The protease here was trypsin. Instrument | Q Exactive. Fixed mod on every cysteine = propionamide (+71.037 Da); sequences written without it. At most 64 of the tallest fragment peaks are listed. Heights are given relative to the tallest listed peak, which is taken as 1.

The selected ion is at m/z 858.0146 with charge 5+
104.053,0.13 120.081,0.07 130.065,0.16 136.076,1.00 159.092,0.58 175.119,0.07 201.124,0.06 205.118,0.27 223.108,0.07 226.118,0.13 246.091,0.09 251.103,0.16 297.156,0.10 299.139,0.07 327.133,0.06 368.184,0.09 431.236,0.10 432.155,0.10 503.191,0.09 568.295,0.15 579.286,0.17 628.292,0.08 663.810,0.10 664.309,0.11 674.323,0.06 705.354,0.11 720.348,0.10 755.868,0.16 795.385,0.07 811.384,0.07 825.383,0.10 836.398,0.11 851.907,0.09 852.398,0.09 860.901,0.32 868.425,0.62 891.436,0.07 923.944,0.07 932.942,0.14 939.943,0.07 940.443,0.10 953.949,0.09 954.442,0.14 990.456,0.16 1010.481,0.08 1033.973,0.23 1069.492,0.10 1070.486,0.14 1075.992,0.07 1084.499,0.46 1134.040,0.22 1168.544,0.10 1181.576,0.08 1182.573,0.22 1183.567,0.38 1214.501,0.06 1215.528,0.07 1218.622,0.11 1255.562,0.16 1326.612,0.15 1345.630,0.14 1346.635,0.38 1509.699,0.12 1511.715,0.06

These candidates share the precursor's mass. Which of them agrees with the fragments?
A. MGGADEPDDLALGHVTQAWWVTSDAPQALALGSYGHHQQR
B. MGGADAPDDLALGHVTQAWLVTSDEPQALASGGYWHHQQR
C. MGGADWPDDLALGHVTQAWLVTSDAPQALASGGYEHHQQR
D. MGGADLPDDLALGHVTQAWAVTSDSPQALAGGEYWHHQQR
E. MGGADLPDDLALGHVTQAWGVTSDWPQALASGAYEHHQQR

Pick B, MGGADAPDDLALGHVTQAWLVTSDEPQALASGGYWHHQQR. Number of matched b and y ions: 9 for A, 26 for B, 7 for C, 13 for D and 7 for E.

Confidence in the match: 0.90
Ion assignments:
m/z 104.053: imm. M
m/z 136.076: imm. Y
m/z 159.092: imm. W
m/z 175.119: y1
m/z 201.124: int(VT)
m/z 226.118: int(PQ)
m/z 246.091: b3
m/z 297.156: int(PQA)
m/z 431.236: y3
m/z 432.155: b5
m/z 503.191: b6
m/z 568.295: y4
m/z 579.286: y15^3
m/z 628.292: y10^2
m/z 663.810: y11^2
m/z 664.309: y11^2 isotope
m/z 705.354: y5
m/z 720.348: y12^2
m/z 755.868: y13^2
m/z 811.384: y14-NH3^2
m/z 825.383: b17^2
m/z 851.907: b18-H2O^2
m/z 852.398: b18-NH3^2
m/z 860.901: b18^2
m/z 868.425: y15^2
m/z 891.436: y6
m/z 923.944: y16-H2O^2
m/z 932.942: y16^2
m/z 953.949: b19^2
m/z 954.442: b19^2 isotope
m/z 990.456: y17^2
m/z 1010.481: b20^2
m/z 1033.973: y18^2
m/z 1075.992: y19-NH3^2
m/z 1084.499: y19^2
m/z 1134.040: y20^2
m/z 1168.544: y9
m/z 1181.576: y21-H2O^2
m/z 1255.562: y10
m/z 1326.612: y11